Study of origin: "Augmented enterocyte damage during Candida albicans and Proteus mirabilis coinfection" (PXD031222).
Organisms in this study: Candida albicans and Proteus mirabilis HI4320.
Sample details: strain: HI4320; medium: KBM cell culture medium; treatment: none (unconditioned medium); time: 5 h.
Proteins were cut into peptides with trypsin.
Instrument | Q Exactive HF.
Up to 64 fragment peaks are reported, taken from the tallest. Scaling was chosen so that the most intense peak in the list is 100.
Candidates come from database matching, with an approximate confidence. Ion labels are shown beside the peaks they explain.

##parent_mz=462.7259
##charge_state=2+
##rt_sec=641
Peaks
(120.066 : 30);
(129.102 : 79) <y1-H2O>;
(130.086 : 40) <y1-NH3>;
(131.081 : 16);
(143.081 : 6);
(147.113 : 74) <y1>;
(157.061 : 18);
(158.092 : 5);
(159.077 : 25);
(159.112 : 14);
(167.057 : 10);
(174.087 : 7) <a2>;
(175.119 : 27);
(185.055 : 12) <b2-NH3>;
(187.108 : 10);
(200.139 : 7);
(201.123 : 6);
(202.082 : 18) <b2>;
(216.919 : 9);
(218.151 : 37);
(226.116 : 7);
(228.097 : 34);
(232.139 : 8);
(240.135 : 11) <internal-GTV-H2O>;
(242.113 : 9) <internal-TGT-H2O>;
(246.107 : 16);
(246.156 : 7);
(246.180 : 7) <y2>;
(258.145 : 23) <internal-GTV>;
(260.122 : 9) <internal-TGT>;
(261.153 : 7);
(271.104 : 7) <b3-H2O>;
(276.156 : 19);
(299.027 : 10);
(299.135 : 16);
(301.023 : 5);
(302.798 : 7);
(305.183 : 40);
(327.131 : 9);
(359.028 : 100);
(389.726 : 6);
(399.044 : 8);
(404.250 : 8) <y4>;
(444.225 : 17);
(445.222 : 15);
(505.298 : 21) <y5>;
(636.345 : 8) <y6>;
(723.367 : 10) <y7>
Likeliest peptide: SNSMTGTVK
P(correct): 0.99
Modified residues: none | Elemental formula: C36H65N11O15S | Error: -1.1 ppm | Cleavages seen: 6 of 8 | Protein match: Cold shock protein (PMI0972, B4EVJ6) | Species: Proteus mirabilis | Order not fixed by the main ion series: S1-N2, G6-T7